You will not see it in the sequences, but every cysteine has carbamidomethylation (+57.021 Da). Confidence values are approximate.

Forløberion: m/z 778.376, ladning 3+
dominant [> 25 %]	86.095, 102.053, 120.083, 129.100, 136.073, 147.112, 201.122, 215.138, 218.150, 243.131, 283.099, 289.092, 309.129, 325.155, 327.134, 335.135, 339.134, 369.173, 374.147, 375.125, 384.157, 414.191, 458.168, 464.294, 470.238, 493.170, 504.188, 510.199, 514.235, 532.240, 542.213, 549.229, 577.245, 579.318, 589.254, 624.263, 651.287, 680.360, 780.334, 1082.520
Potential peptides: {"IEGNYGYILEVNCQTDFVAK": 0.90}
Monoisotopic mass: 2332.1045 Da; Bonds covered: 7 of 19; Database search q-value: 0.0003; Source protein: Elongation factor Ts (tsf, A6T4X2); Position in protein: 66-85; Neutral mass: 2332.106 Da
Assigned peaks:
86.095: Imm-L/I
120.083: Imm-F
147.112: y1
201.122: y2-NH3
215.138: a2
218.150: y2
243.131: b2
335.135: internal GNY
374.147: internal VNC
384.157: internal YGY
414.191: b4
464.294: y4
504.188: internal NCQT
579.318: y5
680.360: y6
780.334: b7-NH3

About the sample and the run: Sample source (organism): Klebsiella pneumoniae. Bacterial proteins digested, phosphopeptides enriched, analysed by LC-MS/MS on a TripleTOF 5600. Conditions of this sample: extract: phosphopeptide enrichment. enzyme=trypsin. The data come from TripleTOF 5600.